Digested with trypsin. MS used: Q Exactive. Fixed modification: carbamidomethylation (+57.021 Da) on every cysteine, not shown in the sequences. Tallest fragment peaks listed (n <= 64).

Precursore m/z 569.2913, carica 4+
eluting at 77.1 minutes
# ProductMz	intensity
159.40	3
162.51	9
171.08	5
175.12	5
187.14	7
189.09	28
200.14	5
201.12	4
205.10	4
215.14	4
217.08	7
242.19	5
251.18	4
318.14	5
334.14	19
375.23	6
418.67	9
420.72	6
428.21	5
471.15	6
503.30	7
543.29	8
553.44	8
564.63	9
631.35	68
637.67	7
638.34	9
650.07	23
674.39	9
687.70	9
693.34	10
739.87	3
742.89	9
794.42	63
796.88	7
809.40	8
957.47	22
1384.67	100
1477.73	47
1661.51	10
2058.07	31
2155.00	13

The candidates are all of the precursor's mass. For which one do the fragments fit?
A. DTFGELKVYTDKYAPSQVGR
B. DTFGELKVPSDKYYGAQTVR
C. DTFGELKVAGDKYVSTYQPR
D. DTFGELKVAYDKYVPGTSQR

Pick B, DTFGELKVPSDKYYGAQTVR. Number of matched b and y ions: 5 for A, 11 for B, 5 for C and 5 for D.

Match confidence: confident
Peak assignments: 175.12 is y1 | 375.23 is y3 | 503.30 is y4 | 631.35 is y6 | 794.42 is y7 | 957.47 is y8 | 543.29 is y9(2+) | 1384.67 is y12 | 637.67 is y17(3+) | 2058.07 is y18 | 217.08 is b2 | 189.09 is a2 | 201.12 is int(TV) | 205.10 is int(FG) | 242.19 is int(LK) | 334.14 is int(FGE) | 428.21 is int(PSDK)